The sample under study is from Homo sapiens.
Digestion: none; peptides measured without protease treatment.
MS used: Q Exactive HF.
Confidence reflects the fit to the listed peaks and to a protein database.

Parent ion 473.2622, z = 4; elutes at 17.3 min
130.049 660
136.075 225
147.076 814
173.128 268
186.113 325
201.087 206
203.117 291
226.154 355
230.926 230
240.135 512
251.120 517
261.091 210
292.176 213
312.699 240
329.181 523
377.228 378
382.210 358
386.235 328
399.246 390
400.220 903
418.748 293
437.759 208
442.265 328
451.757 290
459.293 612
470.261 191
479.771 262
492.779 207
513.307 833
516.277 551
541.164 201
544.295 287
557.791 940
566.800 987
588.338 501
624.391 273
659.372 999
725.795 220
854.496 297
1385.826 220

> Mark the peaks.
147.076: y1 +Q, 459.293: y4 +KAL, 588.338: y5 +E, 659.372: y6 +A, 399.246: b3 +RKN, 624.391: b5 +PK, 312.699: b5²⁺, 386.235: b6²⁺ +F, 451.757: b7²⁺ +M, 516.277: b8²⁺ +E, 566.800: b9²⁺ +T, 544.295: b14³⁺, 130.049: y1-NH3, 442.265: y4-NH3, 377.228: b6-H2O²⁺, 557.791: b9-H2O²⁺, 201.087: int(AE), 226.154: int(PK), 261.091: int(ME), 329.181: int(AEK), 400.220: int(AEKA)

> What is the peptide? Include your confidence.
- RKNPKFMETVAEKALQ [0.99]

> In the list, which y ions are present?
y1, y4, y5 and y6.

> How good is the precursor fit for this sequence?
The calculated value is m/z 473.2621, and the resulting error is +0.2 ppm.

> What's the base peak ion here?
That's y6 at m/z 659.372, in other words the last 6 residues (AEKALQ), charge 1+.

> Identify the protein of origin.
Clusterin (CLU, P10909), residues 425 to 440.